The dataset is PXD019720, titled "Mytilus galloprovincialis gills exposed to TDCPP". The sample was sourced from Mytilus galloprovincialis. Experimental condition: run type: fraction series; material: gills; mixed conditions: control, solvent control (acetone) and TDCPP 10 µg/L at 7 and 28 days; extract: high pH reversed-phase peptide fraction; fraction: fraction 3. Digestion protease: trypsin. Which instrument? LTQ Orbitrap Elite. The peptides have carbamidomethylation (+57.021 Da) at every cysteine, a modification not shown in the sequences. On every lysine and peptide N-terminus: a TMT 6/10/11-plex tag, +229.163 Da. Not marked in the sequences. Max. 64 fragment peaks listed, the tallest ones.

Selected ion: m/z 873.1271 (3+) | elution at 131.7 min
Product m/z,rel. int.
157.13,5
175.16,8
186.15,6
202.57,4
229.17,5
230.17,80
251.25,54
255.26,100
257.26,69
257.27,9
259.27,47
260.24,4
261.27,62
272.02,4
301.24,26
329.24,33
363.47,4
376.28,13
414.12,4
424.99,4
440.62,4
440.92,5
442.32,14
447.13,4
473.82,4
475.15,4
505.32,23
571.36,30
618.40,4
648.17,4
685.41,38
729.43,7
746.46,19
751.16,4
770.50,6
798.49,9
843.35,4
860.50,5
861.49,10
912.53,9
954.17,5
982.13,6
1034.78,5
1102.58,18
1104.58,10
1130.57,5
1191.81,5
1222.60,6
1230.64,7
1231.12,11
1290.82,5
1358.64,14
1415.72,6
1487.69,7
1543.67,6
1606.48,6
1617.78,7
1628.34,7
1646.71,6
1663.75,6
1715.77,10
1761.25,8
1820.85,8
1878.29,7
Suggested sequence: VLENLNCGNDERIDQLEK
Estimated confidence: 99%
Chemical formula: C104[13C]8H187N29[15N]2O38S | Monoisotopic mass: 2616.3583 Da | Backbone bonds with an ion: 13 of 17 | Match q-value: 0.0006 | Neutral mass: 2616.359 Da
Peak annotations:
230.17 → whole tag
301.24 → a1
329.24 → b1
376.28 → y1
442.32 → b2
447.13 → int CGND
505.32 → y2
571.36 → b3
618.40 → y3
685.41 → b4
729.43 → y4-NH3
746.46 → y4
770.50 → a5
798.49 → b5
861.49 → y5
912.53 → b6
1358.64 → b10
1487.69 → b11